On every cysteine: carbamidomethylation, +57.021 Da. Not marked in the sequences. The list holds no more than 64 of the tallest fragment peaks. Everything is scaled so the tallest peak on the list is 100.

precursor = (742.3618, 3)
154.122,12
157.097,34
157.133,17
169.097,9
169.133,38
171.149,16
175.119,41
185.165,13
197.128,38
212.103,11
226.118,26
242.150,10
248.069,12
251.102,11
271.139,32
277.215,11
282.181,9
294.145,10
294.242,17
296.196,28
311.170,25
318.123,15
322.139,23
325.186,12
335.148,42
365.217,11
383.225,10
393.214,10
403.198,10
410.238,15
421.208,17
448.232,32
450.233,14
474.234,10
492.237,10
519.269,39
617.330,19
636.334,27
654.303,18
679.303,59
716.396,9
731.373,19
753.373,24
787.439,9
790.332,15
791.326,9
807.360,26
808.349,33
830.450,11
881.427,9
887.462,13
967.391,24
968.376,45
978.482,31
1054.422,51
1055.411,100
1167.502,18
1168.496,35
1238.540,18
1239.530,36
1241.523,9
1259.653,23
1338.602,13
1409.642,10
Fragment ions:
- y1, 175.119
- y2, 335.148
- y3, 448.232
- y4, 519.269
- y5, 679.303
- y6, 808.349
- y7, 968.376
- y8, 1055.411
- y9, 1168.496
- y10, 1239.530
- y11, 1338.602
- y12, 1409.642
- b2, 157.097
- b3, 271.139
- b9, 887.462
- y2-NH3, 318.123
- y6-NH3, 791.326
- b5-NH3, 450.233
- b7-NH3, 636.334
- internal PV-CO, 169.133
- internal PV, 197.128
- internal NP, 212.103
- internal AVA, 242.150
- internal SC, 248.069
- internal SY, 251.102
- internal PVV, 296.196
- internal VNP, 311.170
- internal SYA, 322.139
- internal VNPV, 410.238
- internal VSYA, 421.208
- internal PVVSYA, 617.330
Suggested sequence: GVNPVVSYAVALSCQ[Deamidated]CALCR
Certainty: weak, 60%
Other candidates: GVNPVVSYAVALSCQCALCR picked at isotope +1, very weak, 35%

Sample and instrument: The sample originates from Homo sapiens. The enzyme used for digestion was trypsin. These are HCD spectra acquired on Q Exactive.